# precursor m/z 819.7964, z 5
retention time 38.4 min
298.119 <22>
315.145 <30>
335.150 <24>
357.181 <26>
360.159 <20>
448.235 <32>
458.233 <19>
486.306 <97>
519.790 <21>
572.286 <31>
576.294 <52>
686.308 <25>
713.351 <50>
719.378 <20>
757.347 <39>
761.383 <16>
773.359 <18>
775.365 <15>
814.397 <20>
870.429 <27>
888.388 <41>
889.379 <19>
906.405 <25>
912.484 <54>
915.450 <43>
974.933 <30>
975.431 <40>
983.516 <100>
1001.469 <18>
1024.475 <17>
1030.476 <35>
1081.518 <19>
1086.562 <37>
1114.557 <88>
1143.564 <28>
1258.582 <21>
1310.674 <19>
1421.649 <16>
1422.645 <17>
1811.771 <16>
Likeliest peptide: LLN[Deamidated]GREIDAMPVWQM[Oxidation]YLVHFQDYDLDTTHQIC[Carbamidomethyl]R
Certainty: 85%
Alternative assignments: another sequence or form - 15%
Formula: C181H272N48O55S3 | Intensity explained: 67% | Bond coverage: 18 of 32 | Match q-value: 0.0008 | Source protein: Putative Nitrite oxidoreductase, alpha subunit (NITMOv2_4538, A0A0K2GJY5) | Position in protein: 471-503 | Protein's organism: Nitrospira moscoviensis
Annotated peaks:
298.119 <22> none
315.145 <30> internal WQ
335.150 <24> y2
357.181 <26> y5 2+
360.159 <20> none
448.235 <32> y3
458.233 <19> y7 2+
486.306 <97> none
519.790 <21> none
572.286 <31> y9 2+
576.294 <52> y4
686.308 <25> none
713.351 <50> y5
719.378 <20> none
757.347 <39> none
761.383 <16> none
773.359 <18> none
775.365 <15> y18 3+
814.397 <20> y6
870.429 <27> none
888.388 <41> none
889.379 <19> none
906.405 <25> y14 2+
912.484 <54> b8
915.450 <43> y7
974.933 <30> y15 2+
975.431 <40> y15 2+ isotope
983.516 <100> b9
1001.469 <18> none
1024.475 <17> y16 2+
1030.476 <35> y8
1081.518 <19> none
1086.562 <37> a10
1114.557 <88> b10
1143.564 <28> y9
1258.582 <21> y10
1310.674 <19> b12
1421.649 <16> y11
1422.645 <17> y11 isotope
1811.771 <16> none

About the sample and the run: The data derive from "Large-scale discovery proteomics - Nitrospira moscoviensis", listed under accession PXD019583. Source species: Nitrospira moscoviensis. The sample: strain: M-1; genome: NZ_CP011801.1; material: cells; medium: NOB mineral salts medium with nitrite; setting: membrane bioreactor, steady state; extract: membrane protein fraction (DDM solubilised). Digestion was done with trypsin. Instrument used: Q Exactive.